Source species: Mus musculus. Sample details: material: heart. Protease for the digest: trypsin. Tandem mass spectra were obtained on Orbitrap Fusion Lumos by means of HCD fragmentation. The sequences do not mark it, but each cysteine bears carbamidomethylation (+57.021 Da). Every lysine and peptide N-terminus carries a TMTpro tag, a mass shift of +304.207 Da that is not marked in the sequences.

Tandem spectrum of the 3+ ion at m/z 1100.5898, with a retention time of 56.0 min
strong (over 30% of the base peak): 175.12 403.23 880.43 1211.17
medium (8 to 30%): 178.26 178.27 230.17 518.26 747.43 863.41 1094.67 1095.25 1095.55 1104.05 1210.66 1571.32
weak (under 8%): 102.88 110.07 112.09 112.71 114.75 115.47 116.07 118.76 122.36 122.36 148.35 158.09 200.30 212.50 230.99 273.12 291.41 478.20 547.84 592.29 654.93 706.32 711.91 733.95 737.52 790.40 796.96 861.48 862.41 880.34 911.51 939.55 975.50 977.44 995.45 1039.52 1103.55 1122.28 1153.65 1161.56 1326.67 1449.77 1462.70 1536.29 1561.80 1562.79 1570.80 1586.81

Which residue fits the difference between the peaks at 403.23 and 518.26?
The residue matching the gap of 115.03 is aspartate (D), residue mass 115.03.

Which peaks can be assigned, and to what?
175.12 y1 +R, 403.23 y3 +LD, 518.26 y4 +D, 880.43 y7 +PQH, 995.45 y8 +D, 1039.52 y18²⁺, 1103.55 y19²⁺ +Q, 737.52 b1 +K, 1094.67 b4 +EID, 547.84 b4²⁺, 711.91 b7²⁺ +QEA, 747.43 b8²⁺ +A, 796.96 b9²⁺ +V, 861.48 b10²⁺ +E, 1210.66 b16²⁺, 158.09 y1-NH3, 273.12 y2-NH3, 862.41 y7-H2O, 863.41 y7-NH3, 977.44 y8-H2O, 1462.70 y12-NH3, 478.20 int DPQH, 706.32 int PQHDLD, 110.07 imm. H, 112.09 imm. R-NH3, 1104.05 y19²⁺ M+1, 1211.17 b16²⁺ M+1

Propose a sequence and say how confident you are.
KEIDQEAAVEVSQLRDPQHDLDR
Probability correct: 99%

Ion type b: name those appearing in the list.
b1, b4, b7, b8, b9, b10 and b16.

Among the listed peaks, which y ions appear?
y1, y3, y4, y7, y8, y18 and y19.